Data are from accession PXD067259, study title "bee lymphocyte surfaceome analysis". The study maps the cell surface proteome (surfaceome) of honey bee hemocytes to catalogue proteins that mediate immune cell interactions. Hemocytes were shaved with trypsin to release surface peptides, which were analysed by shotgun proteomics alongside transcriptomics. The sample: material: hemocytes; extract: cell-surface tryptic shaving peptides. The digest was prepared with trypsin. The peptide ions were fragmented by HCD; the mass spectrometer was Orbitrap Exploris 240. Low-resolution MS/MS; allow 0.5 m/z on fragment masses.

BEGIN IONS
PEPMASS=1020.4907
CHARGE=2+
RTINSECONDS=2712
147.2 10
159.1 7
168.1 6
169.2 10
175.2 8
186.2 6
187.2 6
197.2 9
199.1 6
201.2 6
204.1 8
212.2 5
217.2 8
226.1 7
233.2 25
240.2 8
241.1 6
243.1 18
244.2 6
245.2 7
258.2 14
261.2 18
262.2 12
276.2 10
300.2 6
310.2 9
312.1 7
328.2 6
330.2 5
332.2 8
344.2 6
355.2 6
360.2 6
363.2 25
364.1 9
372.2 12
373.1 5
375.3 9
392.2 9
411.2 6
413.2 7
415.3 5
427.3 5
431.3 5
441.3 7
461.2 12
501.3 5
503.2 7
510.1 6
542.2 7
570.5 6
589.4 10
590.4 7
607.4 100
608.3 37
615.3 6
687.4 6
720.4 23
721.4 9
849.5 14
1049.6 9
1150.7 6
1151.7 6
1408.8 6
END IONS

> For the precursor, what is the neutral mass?
From (m/z − 1.00728) × 2 we get 2038.967 Da.

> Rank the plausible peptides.
1. LFNQEEETSIELPFSEK: very strong

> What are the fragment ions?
[(147.2, "y1"), (276.2, "y2"), (363.2, "y3"), (607.4, "y5"), (720.4, "y6"), (849.5, "y7"), (1049.6, "y9"), (1150.7, "y10"), (1408.8, "y12"), (261.2, "b2"), (375.3, "b3"), (503.2, "b4"), (258.2, "y2-H2O"), (589.4, "y5-H2O"), (243.1, "b2-H2O"), (615.3, "b5-NH3"), (233.2, "a2"), (608.3, "y5 M+1"), (721.4, "y6 M+1")]

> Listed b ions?
b2, b3 and b4.

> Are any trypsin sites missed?
No site was missed.

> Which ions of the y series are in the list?
y1, y2, y3, y5, y6, y7, y9, y10 and y12.